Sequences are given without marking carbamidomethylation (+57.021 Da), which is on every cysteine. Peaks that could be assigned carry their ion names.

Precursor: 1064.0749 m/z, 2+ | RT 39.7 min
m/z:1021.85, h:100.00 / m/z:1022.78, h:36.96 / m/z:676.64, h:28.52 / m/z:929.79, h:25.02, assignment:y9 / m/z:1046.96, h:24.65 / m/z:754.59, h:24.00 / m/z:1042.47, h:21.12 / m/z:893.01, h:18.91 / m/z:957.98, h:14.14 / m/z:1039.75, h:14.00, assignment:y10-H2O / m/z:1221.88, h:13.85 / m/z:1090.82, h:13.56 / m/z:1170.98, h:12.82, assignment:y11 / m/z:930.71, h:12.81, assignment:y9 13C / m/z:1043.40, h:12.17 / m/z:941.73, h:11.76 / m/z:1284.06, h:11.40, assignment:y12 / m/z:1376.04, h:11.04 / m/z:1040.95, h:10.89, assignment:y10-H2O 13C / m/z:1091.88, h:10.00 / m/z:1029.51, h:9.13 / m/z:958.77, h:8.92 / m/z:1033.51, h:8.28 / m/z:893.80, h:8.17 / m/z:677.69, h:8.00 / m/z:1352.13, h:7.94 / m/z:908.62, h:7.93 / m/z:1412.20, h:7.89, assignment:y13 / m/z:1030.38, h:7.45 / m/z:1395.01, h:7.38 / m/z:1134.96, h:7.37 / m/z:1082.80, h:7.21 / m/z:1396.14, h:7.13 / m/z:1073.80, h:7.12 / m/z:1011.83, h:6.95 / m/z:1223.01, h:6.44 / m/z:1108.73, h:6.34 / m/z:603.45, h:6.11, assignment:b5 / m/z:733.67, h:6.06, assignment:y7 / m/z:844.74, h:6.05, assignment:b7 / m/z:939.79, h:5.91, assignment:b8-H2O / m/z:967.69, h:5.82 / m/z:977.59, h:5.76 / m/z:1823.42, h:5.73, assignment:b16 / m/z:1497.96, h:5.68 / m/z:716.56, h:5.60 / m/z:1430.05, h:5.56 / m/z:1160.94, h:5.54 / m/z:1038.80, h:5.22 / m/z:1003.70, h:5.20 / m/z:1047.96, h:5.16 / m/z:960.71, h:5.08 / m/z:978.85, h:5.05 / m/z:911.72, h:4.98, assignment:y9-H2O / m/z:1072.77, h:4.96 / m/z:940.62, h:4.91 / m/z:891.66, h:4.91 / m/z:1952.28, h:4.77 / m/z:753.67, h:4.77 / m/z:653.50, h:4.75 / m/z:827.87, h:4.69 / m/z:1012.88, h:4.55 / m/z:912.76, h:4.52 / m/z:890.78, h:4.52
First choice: NVEMEIQLIKPVAVEEGTK
Probability correct: 0.99
Could also be: none
Formula: C93H159N23O31S | Monoisotopic mass: 2126.1293 Da | Precursor error: +2.8 ppm | Intensity explained: 19% | Cleavages seen: 7 of 18 | From protein: Elongation factor Tu (tuf, Q6MU81) | Specificity: one end was not made by the enzyme | Stretches of unproven order: N1-E5, I9-K10, P11-V12, A13-E16, G17-K19

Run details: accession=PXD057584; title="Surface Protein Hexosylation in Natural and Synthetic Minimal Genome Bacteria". The study covers Mycoplasmoides genitalium G37 and Mycoplasma mycoides subsp. capri str. GM12. Recorded for this sample: strain: JCVI-Syn3A; material: membrane-enriched cell fraction; genotype: synthetic minimal genome; medium: SP4 medium with 3 mg/mL maltose; time: stationary phase; extract: trypsin/Lys-C digest, C18 cleanup. The sample was digested using trypsin. Mass spectrometer: LTQ Orbitrap Velos Pro. The fragment scans are low resolution (about ±0.5 m/z).